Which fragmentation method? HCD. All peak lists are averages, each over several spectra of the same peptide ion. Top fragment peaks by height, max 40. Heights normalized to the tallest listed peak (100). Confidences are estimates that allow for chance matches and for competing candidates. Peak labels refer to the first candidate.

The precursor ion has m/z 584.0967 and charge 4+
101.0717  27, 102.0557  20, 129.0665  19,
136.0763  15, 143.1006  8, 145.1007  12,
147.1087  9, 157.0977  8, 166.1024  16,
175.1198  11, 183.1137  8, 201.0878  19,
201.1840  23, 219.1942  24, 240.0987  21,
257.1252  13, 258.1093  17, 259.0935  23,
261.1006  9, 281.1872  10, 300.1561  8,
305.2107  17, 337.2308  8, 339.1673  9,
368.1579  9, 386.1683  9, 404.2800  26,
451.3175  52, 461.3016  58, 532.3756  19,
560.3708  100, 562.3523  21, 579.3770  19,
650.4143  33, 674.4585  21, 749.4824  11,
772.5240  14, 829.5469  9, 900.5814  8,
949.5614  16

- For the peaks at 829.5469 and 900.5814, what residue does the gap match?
  Gap of 71.0345 observed, consistent with residue mass 71.0371 for alanine (A).

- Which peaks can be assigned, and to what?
  451.3175 (y1), 579.3770 (y2), 650.4143 (y3), 749.4824 (y4), 949.5614 (y6), 404.2800 (b1), 461.3016 (b2), 560.3708 (b3), 772.5240 (b5), 829.5469 (b6), 900.5814 (b7), 562.3523 (y2-NH3), 532.3756 (a3), 129.0665 (GA internal), 157.0977 (GV internal), 201.0878 (AE internal), 240.0987 (EQ-H2O internal), 257.1252 (QQ internal), 258.1093 (EQ internal), 300.1561 (VAE internal), 368.1579 (EQQ-H2O internal), 386.1683 (EQQ internal), 101.0717 (imm(Q)), 102.0557 (imm(E)), 305.2107 (cleaved tag)

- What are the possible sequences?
  [iTRAQ8plex]-VGVIVGAEQQVAEVAQK[iTRAQ8plex] (confidence 0.99)

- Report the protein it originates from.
  D-methionine-binding lipoprotein MetQ (metQ, P28635), residues 35 to 51.

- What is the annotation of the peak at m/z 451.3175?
  m/z 451.3175 is y1: the last residue (K), charge 1+.

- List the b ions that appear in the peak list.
  b1, b2, b3, b5, b6 and b7.

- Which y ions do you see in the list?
  y1, y2, y3, y4 and y6.